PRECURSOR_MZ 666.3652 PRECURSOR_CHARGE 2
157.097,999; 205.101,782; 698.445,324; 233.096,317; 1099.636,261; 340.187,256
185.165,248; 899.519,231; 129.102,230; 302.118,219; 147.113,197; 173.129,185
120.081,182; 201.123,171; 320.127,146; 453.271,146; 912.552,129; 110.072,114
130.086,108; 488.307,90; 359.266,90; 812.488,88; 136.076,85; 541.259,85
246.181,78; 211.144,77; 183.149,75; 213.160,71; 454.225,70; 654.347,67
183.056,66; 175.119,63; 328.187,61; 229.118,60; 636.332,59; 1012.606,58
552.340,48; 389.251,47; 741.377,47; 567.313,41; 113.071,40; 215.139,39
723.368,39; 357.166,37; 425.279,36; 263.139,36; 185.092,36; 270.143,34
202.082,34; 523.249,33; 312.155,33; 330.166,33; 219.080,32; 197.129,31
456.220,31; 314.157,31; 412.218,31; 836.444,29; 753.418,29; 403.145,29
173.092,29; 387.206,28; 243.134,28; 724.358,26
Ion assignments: 147.113 is y1 +K, 246.181 is y2 +V, 359.266 is y3 +I, 488.307 is y4 +E, 698.445 is y6 +PL, 812.488 is y7 +N, 899.519 is y8 +S, 1012.606 is y9 +L, 1099.636 is y10 +S, 233.096 is b2 +TM, 320.127 is b3 +S, 129.102 is y1-H2O, 130.086 is y1-NH3, 302.118 is b3-H2O, 205.101 is a2, 173.129 is internal SL-CO, 183.149 is internal PL-CO, 185.165 is internal IV-CO, 201.123 is internal SL, 202.082 is internal SN, 211.144 is internal PL, 213.160 is internal IV, 215.139 is internal LE-CO, 219.080 is internal MS, 243.134 is internal LE, 340.187 is internal PLE, 412.218 is internal LSNP, 453.271 is internal PLEI, 552.340 is internal PLEIV
Sequence: TMSLSNPLEIVK
Confidence: very high, 99%
Next best: none
Molecular formula: C58H102N14O19S | Calculated monoisotopic mass: 1330.7166 Da | Intensity explained: 63% | Backbone bonds with an ion: 9 of 11 | Taxon: Spodoptera frugiperda | Precursor neutral mass: 1330.716 Da | Residues whose order the peaks leave open: T1-M2, P7-L8

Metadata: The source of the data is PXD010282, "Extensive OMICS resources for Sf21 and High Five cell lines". The study's record names Spodoptera frugiperda and Trichoplusia ni. The sample: strain: Sf21; material: cells; extract: tryptic peptides, high pH reversed-phase prefractionated; method: MaxQuant Andromeda peak list, HCD FTMS. Protease used: trypsin. The peak lists were processed by MaxQuant, which moves fragments of known charge to their 1+ m/z.